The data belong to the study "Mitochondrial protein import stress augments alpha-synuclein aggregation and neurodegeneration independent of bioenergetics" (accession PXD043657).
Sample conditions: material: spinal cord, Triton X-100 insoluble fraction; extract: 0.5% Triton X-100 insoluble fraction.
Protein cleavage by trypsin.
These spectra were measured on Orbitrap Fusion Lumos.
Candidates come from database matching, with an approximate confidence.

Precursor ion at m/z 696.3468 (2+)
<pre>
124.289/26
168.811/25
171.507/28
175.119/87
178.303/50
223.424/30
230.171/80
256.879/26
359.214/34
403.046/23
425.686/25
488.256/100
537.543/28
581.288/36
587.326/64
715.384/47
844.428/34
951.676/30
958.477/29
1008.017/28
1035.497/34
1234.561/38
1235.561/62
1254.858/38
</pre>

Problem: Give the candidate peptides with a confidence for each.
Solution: (tmt)-EEVQENC(cam)VR
Certainty: 99%
Lower-ranked matches: none

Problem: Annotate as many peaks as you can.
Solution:
| m/z | ion |
|---|---|
| 488.26 | b2+ |
| 175.12 | y1+ |
| 230.17 | intact tag |
| 587.33 | b3+ |
| 715.38 | b4+ |
| 844.43 | b5+ |
| 359.21 | b1+ |
| 958.48 | b6+ |